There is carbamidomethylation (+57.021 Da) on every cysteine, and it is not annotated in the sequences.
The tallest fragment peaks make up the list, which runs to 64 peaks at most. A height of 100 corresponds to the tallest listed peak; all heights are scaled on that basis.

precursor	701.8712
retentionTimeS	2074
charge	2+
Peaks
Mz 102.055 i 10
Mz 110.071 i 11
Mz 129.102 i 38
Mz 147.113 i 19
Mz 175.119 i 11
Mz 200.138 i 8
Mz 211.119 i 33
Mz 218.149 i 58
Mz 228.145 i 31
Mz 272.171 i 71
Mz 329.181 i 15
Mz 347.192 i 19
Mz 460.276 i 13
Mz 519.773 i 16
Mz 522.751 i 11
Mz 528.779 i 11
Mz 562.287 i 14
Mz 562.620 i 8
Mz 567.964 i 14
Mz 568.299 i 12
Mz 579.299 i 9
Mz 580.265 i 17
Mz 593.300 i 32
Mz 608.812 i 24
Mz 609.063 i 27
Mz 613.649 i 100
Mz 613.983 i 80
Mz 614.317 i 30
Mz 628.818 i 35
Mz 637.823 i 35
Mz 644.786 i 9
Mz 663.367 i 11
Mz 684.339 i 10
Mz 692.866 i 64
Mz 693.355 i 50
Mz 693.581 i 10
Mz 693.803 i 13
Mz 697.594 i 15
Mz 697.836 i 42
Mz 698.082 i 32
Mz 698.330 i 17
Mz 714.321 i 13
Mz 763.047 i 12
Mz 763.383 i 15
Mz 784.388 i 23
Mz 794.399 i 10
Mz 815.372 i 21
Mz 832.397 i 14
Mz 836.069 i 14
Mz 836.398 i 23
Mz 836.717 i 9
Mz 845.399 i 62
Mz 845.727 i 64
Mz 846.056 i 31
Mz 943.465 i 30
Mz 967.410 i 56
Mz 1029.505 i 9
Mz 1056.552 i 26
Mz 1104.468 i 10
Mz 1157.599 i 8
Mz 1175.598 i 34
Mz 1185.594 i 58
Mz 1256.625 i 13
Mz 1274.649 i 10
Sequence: ARPMEETKLEAK, high
PTMs: none
Elemental formula: C59H103N17O20S
Mass error: -0.5 ppm
Bonds covered: 7 of 11
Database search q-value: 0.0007
Measured neutral mass: 1401.728 Da
Annotated peaks: 692.866 is precursor-H2O^2 | 218.149 is y2 | 1185.594 is b10 | 693.355 is precursor-NH3^2 | 129.102 is y1-H2O | 628.818 is b11^2 | 1175.598 is y10 | 211.119 is b2-NH3 | 593.300 is b10^2 | 228.145 is b2 | 943.465 is b8 | 1056.552 is b9 | 815.372 is b7 | 147.113 is y1 | 347.192 is y3 | 519.773 is b9-H2O^2 | 329.181 is y3-H2O | 1256.625 is b11 | 460.276 is y4 | 714.321 is b6 | 528.779 is b9^2 | 102.055 is imm. E | 579.299 is y10-H2O^2 | 200.138 is y2-H2O | 1157.599 is a10

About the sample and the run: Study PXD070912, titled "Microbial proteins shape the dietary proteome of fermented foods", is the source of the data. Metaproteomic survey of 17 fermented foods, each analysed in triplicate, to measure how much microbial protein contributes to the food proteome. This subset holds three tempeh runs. The sample: material: tempeh; extract: SDS lysate, S-Trap tryptic peptides. The peptides come from proteins digested with trypsin. Tandem mass spectra were obtained on Orbitrap Exploris 480 by means of HCD fragmentation.